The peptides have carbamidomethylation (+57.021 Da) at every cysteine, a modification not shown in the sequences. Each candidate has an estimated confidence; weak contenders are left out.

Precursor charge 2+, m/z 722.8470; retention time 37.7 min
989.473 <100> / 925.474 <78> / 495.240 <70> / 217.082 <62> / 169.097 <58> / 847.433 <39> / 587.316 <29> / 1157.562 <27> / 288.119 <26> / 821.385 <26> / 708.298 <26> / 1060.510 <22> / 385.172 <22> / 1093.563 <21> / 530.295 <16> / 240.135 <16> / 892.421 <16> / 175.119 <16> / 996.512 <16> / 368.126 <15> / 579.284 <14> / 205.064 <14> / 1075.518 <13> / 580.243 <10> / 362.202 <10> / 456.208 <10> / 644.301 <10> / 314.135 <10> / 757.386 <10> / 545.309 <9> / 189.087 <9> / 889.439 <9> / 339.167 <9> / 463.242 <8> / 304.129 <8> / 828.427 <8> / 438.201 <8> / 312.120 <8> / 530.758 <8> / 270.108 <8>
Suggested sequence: TDAPAPAIQEM(+15.99)ER
Probability correct: 99%
Mods: oxidation on M11
Molecular formula: C59H97N17O23S
Theoretical neutral mass: 1443.6664 Da
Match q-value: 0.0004
Stretches of unproven order: T1-D2, E10-E12
Peak annotations: 169.10 is int. AP, 175.12 is y1, 189.09 is a2, 217.08 is b2, 240.14 is int. APA, 270.11 is b3-H2O, 288.12 is b3, 385.17 is b4, 438.20 is b5-H2O, 456.21 is b5, 463.24 is y8-CH4SO 2+, 495.24 is y8 2+, 530.76 is y9 2+, 579.28 is y10 2+, 580.24 is y4, 644.30 is y5-CH4SO, 708.30 is y5, 757.39 is y6-CH4SO, 821.39 is y6, 828.43 is y7-CH4SO, 847.43 is b9-H2O, 892.42 is y7, 925.47 is y8-CH4SO, 989.47 is y8, 996.51 is y9-CH4SO, 1060.51 is y9, 1093.56 is y10-CH4SO, 1157.56 is y10

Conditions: The protein sample was treated with trypsin for digestion. Measurements were performed with Q Exactive as the instrument.